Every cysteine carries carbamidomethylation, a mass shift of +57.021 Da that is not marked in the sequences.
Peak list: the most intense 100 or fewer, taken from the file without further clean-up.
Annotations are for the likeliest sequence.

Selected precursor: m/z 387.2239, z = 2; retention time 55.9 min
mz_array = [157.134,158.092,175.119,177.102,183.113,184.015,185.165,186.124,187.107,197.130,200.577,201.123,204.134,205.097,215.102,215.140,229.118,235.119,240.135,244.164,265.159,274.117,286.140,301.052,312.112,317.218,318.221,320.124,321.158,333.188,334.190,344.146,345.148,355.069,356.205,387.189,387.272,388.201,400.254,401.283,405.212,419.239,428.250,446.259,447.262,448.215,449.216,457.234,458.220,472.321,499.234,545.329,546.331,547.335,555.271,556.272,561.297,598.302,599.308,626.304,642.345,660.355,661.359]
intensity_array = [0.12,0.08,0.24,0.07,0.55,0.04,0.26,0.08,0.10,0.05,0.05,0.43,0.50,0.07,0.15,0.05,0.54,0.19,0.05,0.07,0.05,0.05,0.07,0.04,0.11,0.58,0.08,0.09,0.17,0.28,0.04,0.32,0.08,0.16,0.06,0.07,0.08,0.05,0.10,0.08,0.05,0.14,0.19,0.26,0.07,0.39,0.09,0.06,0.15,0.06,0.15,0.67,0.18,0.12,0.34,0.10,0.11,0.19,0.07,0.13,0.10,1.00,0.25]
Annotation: y2 +GK (204.134); y3 +L (317.218); y4 +E (446.259); y5 +V (545.329); y6 +D (660.355); b2 +LD (229.118); b4 +VE (457.234); y2-H2O (186.124); y2-NH3 (187.107); y4-H2O (428.250); y6-H2O (642.345); a2 (201.123); int(DV) (215.102); int(DVE) (344.146); y3 13C (318.221); int(DVE) 13C (345.148); y4 13C (447.262); y5 13C (546.331); y5 13C2 (547.335); y6 13C (661.359)
What it could be:
1. LDVELGK - 99%
PTMs: none
Formula: C34H60N8O12
Calculated mass: 772.4331 Da
Explained intensity: 52%
Backbone bonds with an ion: 5 of 6
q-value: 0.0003
Taxon: Aquifex aeolicus
Observed mass: 772.433 Da
Order not shown by the fragments: G6-K7

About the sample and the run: Sample organism: Aquifex aeolicus. Experimental condition: strain: VF5; material: cells; medium: SME mineral medium with H2/CO2 and thiosulfate; time: late exponential phase; extract: soluble fraction. The proteins had been digested by trypsin. Mass spectrometer Q Exactive, fragmentation HCD.